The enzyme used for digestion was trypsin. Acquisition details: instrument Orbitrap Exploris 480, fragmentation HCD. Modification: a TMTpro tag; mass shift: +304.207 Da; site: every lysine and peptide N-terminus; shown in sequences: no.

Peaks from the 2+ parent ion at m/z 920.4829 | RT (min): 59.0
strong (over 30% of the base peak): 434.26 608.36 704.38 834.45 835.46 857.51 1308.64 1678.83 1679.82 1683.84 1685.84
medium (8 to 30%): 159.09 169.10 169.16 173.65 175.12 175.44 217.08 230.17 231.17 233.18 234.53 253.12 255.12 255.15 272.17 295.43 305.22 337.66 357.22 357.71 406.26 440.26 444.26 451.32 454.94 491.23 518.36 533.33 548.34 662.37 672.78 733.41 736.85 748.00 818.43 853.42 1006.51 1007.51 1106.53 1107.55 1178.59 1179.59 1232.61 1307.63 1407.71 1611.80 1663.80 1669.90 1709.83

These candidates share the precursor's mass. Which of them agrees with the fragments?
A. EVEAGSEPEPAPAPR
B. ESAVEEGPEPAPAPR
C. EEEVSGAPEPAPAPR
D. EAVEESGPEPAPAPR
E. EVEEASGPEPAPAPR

Final answer: A, EVEAGSEPEPAPAPR.

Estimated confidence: 0.99
Ions assigned: 175.12 = y_1 | 255.15 = y_2-NH3 | 272.17 = y_2 | 305.22 = intact tag | 406.26 = a_1 | 434.26 = b_1 | 440.26 = y_4 | 533.33 = b_2 | 608.36 = y_6 | 662.37 = b_3 | 733.41 = b_4 | 834.45 = y_8 | 1006.51 = b_7 | 1007.51 = b_7 13C | 1107.55 = y_11 | 1178.59 = y_12 | 1232.61 = b_9 | 1307.63 = y_13